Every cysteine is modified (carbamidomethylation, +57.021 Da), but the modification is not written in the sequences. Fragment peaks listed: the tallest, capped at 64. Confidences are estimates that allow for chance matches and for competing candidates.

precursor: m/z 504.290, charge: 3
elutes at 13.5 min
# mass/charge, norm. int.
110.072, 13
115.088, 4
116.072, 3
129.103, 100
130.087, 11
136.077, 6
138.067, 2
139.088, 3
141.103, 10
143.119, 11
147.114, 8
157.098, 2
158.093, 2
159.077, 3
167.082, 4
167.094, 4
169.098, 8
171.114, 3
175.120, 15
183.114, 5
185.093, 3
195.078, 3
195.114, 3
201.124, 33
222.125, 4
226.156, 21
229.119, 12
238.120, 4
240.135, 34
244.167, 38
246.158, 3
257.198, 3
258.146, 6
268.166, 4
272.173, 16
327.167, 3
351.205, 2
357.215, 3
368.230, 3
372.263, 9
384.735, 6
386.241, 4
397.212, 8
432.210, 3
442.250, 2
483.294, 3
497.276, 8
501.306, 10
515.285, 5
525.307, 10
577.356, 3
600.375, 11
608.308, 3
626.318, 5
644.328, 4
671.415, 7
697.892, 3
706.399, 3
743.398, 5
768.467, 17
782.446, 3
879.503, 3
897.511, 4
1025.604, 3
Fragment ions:
ion	m/z
y1-H2O	129.103
y1-NH3	130.087
y1	147.114
a2	201.124
y2-H2O	226.156
b2	229.119
y2	244.167
int PAV	268.166
int VEK	357.215
int EKK-H2O	368.230
y3	372.263
y7 2+	384.735
int EKK	386.241
int EPAV	397.212
y4-H2O	483.294
y4	501.306
int EEKK	515.285
int PAVEK	525.307
y10 2+	577.356
y5	600.375
y6	671.415
y12 2+	706.399
b6	743.398
y7	768.467
y8-H2O	879.503
y8	897.511
y9	1025.604
Best candidate: VEEKKEPAVEKPK
Est. probability: 99%
PTMs: none
Explained intensity: 62%
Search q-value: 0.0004
Protein match: Neurofilament heavy polypeptide (NEFH, P12036)
Residues: 874-886
Species: Homo sapiens
Measured neutral mass: 1509.848 Da
Order taken from the database: none

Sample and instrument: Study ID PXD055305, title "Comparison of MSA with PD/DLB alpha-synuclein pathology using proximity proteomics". Sample: Homo sapiens. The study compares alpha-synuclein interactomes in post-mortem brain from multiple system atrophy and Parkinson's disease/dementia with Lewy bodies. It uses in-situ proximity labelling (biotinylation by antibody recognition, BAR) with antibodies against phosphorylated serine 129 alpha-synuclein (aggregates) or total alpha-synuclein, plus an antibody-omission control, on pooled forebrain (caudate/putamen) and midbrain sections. BAR proximity biotinylation on striatal and midbrain sections; streptavidin magnetic bead capture; in-gel trypsin digestion; LC-MS/MS on Orbitrap Fusion; quantified by MaxQuant LFQ and Scaffold total normalized spectra. Sample details: material: post-mortem brain sections (striatum and midbrain, pooled); extract: streptavidin bead capture of BAR-biotinylated proteins. The proteins had been digested by trypsin. Note that the data were acquired on Orbitrap Fusion with HCD fragmentation.